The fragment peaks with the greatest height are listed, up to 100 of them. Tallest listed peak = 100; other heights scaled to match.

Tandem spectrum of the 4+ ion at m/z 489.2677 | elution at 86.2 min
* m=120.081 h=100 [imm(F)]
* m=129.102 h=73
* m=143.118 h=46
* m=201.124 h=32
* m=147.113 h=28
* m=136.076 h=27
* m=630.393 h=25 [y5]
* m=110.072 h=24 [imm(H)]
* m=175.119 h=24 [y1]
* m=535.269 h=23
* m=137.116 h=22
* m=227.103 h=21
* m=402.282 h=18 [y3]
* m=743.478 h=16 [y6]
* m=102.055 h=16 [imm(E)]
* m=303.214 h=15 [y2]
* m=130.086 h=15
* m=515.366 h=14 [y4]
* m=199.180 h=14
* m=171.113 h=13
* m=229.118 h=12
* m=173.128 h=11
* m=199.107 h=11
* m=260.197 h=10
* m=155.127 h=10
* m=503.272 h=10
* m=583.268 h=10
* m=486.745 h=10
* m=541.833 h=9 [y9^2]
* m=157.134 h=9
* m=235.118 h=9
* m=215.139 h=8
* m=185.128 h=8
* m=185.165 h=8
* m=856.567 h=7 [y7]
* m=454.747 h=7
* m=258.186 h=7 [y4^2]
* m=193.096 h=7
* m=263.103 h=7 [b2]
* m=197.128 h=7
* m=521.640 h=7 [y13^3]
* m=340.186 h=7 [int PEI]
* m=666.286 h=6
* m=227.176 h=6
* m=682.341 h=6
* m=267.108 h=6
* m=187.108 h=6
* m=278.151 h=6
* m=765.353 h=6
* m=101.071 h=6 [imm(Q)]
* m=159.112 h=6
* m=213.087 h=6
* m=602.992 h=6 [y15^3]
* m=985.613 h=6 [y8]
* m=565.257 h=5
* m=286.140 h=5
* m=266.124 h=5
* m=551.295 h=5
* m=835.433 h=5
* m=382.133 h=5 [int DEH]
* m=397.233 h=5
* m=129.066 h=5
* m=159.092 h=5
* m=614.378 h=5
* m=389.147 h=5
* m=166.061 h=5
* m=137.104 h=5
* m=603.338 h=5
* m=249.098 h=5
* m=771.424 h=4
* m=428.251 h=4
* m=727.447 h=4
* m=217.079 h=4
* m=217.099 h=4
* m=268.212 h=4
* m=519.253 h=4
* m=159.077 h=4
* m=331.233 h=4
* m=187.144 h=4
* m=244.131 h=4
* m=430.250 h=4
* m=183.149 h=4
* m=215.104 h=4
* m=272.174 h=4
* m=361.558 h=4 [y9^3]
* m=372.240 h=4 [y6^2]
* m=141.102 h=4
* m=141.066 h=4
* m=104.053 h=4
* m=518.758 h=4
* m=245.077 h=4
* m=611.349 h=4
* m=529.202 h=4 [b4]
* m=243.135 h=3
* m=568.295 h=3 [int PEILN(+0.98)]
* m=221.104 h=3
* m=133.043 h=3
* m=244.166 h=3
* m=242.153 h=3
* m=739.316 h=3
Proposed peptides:
1) FDEHQSKPEILN(+0.98)LVKR: 0.99
Chemical formula: C87H140N24O27
Monoisotopic mass: 1953.0320 Da
Precursor error: +5.0 ppm
Share of listed intensity explained: 33%
Cleavages seen: 13 of 15
Taxon: Homo sapiens
Neutral mass: 1953.042 Da
Order taken from the database: Q5-K7

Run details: Organism of origin: Homo sapiens. The sample: material: breast tumour tissue (FFPE) spiked with super-SILAC mix. Proteins were digested with trypsin. The experiment used HCD for fragmentation.